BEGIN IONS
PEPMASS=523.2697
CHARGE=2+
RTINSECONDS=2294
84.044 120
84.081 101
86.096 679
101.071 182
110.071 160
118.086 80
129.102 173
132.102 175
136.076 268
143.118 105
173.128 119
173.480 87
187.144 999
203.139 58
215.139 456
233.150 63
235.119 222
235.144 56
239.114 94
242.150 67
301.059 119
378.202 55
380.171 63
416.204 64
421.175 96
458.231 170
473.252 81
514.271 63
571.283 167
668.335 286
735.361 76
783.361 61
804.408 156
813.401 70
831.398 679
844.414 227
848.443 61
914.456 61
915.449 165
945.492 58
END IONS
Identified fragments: 118.086 [y1 +V]; 571.283 [y5]; 668.335 [y6 +P]; 831.398 [y7 +Y]; 416.204 [y7^2+]; 215.139 [b2 +TL]; 378.202 [b3 +Y]; 187.144 [a2]; 235.119 [internal-PH]; 239.114 [internal-HT]; 84.044 [Imm-Q-NH3]; 86.096 [Imm-L/I]; 101.071 [Imm-Q]; 110.071 [Imm-H]; 136.076 [Imm-Y]
Suggested sequence: TLYPHTSQV
Reliability: confident
Mass error: +0.8 ppm
Cleavages seen: 4 of 8
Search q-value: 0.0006
Precursor neutral mass: 1044.525 Da

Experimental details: Sample source (organism): Homo sapiens. Conditions of this sample: run type: fraction series; strain: SK-N-MC expressing HLA-A*02:01; material: cells; health: Ewing sarcoma; treatment: interferon gamma; dose: 100 IU/mL; time: 24 h; extract: HLA class I peptides (bb7.2 immunoprecipitation); fraction: 3. Protease: none. Spectra were recorded on Orbitrap Fusion using HCD fragmentation.